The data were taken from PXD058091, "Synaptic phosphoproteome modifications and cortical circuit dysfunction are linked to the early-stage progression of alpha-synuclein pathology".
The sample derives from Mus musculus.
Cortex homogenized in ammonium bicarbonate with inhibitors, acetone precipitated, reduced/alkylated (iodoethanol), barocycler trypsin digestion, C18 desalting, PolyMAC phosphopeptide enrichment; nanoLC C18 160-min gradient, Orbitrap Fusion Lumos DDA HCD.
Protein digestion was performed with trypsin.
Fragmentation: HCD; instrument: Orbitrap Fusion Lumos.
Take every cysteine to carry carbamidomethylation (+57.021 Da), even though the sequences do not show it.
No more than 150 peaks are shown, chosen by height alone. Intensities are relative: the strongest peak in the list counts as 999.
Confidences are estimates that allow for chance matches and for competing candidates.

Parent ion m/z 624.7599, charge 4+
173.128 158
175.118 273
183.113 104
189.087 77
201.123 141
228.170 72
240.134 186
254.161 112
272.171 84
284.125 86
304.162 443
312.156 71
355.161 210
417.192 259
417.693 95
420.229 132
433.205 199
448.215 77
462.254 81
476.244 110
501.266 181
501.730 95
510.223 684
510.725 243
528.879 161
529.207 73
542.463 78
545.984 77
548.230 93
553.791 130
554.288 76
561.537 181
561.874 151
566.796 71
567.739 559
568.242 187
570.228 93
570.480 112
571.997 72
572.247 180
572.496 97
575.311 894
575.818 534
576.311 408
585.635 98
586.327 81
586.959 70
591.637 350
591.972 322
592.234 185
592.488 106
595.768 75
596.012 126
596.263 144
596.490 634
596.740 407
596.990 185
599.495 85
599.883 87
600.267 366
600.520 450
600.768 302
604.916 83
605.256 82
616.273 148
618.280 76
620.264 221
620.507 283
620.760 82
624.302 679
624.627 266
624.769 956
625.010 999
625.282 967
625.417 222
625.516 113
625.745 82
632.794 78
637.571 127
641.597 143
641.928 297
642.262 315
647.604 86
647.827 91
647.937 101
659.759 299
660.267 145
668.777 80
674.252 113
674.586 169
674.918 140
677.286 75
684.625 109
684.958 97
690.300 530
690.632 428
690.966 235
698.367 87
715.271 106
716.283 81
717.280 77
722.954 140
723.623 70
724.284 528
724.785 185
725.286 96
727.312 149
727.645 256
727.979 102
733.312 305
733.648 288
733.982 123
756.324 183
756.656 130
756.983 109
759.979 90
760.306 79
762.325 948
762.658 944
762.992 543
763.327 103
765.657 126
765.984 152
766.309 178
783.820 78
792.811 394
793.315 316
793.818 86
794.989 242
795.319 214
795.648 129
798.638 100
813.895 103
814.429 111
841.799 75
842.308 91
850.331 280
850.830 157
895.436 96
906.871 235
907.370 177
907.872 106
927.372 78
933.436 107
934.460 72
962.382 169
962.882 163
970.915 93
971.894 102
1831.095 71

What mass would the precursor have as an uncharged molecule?
Evaluating 4 × (m/z − 1.00728) gives 2495.010 Da.

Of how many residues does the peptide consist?
Residues: 20.

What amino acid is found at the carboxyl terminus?
R, arginine.

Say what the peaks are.
173.128	a2
175.118	y1
183.113	b2-H2O
201.123	b2
304.162	y2
312.156	b3-H2O
417.192	y6^2+
417.693	y6^2+ isotope
433.205	y3
476.244	b8^2+
510.223	y8^2+
510.725	y8^2+ isotope
548.230	y4
561.537	y13^3+
561.874	y13^3+ isotope
567.739	y9^2+
568.242	y9^2+ isotope
586.327	b5
596.490	y19^4+
596.740	y19^4+ isotope
596.990	y19^4+ 2nd isotope
599.883	y14^3+
600.267	precursor-H3PO4^4+
600.520	precursor-H3PO4^4+ isotope
600.768	precursor-H3PO4^4+ 2nd isotope
620.264	precursor-H2O^4+
620.507	precursor-NH3^4+
620.760	precursor-NH3^4+ isotope
632.794	b11-H3PO4^2+
637.571	y15^3+
659.759	y11-H3PO4^2+
677.286	y5
690.300	b12-H3PO4^2+
722.954	y17^3+
724.284	y12-H3PO4^2+
724.785	y12-H3PO4^2+ isotope
725.286	y12-H3PO4^2+ 2nd isotope
792.811	y13-H3PO4^2+
793.315	y13-H3PO4^2+ isotope
793.818	y13-H3PO4^2+ 2nd isotope
794.989	y19^3+
795.319	y19^3+ isotope
795.648	y19^3+ 2nd isotope
814.429	b7
841.799	y13^2+
850.331	y14-H3PO4^2+
850.830	y14-H3PO4^2+ isotope
906.871	y15-H3PO4^2+
907.370	y15-H3PO4^2+ isotope
907.872	y15-H3PO4^2+ 2nd isotope
934.460	b8-NH3
970.915	y16-H3PO4^2+

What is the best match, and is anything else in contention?
LSEKQLDHES(ph)DDADREDEER [99%]